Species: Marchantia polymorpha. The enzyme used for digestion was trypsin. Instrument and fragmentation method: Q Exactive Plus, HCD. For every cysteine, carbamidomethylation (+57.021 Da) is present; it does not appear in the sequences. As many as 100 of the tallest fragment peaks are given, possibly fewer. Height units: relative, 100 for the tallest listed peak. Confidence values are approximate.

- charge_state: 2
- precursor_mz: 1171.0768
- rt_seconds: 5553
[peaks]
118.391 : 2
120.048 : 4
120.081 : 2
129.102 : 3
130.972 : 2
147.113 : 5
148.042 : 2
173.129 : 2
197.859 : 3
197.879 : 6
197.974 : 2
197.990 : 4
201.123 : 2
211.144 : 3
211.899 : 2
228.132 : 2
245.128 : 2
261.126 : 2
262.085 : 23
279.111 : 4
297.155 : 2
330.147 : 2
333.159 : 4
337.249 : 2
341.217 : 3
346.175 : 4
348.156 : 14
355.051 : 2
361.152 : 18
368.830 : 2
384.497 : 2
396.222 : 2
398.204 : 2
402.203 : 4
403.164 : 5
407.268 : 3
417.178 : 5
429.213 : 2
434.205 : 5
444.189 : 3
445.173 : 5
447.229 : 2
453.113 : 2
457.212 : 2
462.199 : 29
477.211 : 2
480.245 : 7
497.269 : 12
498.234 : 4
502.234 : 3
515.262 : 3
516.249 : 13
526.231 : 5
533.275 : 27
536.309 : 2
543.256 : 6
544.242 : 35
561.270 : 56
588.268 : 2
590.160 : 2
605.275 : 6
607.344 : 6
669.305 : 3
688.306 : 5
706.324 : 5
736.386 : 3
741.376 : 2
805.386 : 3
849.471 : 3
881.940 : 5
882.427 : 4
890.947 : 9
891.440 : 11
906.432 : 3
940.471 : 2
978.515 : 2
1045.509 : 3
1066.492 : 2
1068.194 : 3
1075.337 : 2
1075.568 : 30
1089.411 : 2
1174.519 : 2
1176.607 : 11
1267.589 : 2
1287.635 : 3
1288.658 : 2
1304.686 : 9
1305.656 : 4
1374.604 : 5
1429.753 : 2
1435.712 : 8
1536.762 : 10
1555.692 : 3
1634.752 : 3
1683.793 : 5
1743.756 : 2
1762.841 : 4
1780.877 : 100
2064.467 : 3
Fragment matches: 120.081 imm F, 129.102 y1-H2O, 147.113 y1, 173.129 a2, 201.123 b2, 245.128 internal PF, 261.126 internal LM[+15.9949], 262.085 internal M[+15.9949]N, 330.147 b3-H2O, 346.175 internal PFT, 348.156 b3, 361.152 internal M[+15.9949]NV, 398.204 b4-CH4SO, 407.268 y3, 434.205 a4, 444.189 b4-H2O, 445.173 b4-NH3, 462.199 b4, 497.269 b5-CH4SO, 533.275 a5, 536.309 y4, 543.256 b5-H2O, 544.242 b5-NH3, 561.270 b5, 605.275 internal PFTMQ, 607.344 y5, 669.305 internal PELEAE, 706.324 internal PFTMQT, 736.386 y6, 805.386 b7, 849.471 y7, 881.940 y15-H2O++, 882.427 y15-NH3++, 890.947 y15++, 906.432 b8, 940.471 y16++, 978.515 y8, 1075.568 y9, 1176.607 y10, 1287.635 y11-NH3, 1304.686 y11, 1435.712 y12, 1536.762 y13, 1780.877 y15
Sequence: SLM[+15.9949]NVPFTMQTPELEAEFIK
Probability correct: 0.99
PTMs: oxidation on M3
Elemental formula: C105H165N23O33S2
Intensity explained: 73%
Bond coverage: 16 of 19
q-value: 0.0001
Stretches of unproven order: S1-L2, P6-F7, F18-I19